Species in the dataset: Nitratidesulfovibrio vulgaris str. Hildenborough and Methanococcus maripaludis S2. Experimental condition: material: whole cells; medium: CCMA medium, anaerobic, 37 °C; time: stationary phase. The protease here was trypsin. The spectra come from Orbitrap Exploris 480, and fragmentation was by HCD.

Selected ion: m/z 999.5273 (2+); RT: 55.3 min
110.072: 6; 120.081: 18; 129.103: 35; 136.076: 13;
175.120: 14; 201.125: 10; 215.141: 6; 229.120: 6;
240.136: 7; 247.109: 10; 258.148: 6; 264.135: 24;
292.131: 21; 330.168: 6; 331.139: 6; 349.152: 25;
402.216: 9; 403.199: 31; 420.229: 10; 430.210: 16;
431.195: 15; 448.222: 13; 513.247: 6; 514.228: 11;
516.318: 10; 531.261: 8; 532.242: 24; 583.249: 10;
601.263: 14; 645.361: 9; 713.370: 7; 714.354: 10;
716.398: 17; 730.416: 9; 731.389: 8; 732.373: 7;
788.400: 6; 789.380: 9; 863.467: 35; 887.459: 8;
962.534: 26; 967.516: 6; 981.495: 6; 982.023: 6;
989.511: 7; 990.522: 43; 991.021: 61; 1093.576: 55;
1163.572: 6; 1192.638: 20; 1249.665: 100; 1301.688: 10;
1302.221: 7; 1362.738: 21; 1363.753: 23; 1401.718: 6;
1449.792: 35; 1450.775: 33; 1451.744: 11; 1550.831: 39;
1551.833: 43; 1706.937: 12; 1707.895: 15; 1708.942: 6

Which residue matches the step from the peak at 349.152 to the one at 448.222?
Delta = 99.070; match: valine (V) (residue mass 99.068).

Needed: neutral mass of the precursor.
It comes to 1997.040 Da, via (m/z − 1.00728) × 2.

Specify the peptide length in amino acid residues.
Number of residues: 18.

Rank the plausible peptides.
QYGVTSLGVMVFAEEVLR
Confidence in the match: near certain

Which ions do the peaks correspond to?
1249.665 = y11+ | 991.021 = p-NH3++ | 1093.576 = y9+ | 990.522 = p-H2O++ | 1551.833 = y14+ isotope | 1550.831 = y14+ | 1449.792 = y13+ | 863.467 = y7+ | 962.534 = y8+ | 349.152 = b3+ | 532.242 = b5-NH3+ | 264.135 = a2+ | 1362.738 = y12+ | 292.131 = b2+ | 1192.638 = y10+ | 120.081 = F immonium | 716.398 = y6+ | 430.210 = b4-H2O+ | 431.195 = b4-NH3+ | 175.120 = y1+ | 448.222 = b4+ | 136.076 = Y immonium | 1706.937 = y16+ | 201.125 = internal VT | 420.229 = a4+ | 516.318 = y4+ | 789.380 = b8-NH3+ | 645.361 = y5+ | 887.459 = b9-H2O+ | 531.261 = b5-H2O+ | 240.136 = internal GVT-H2O | 229.120 = internal EV | 788.400 = b8-H2O+ | 331.139 = b3-H2O+ | 258.148 = internal GVT

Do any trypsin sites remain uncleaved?
None present.

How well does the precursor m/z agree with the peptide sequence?
Calculated m/z 999.5219 implies an error of +5.4 ppm.

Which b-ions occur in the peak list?
b2, b3 and b4.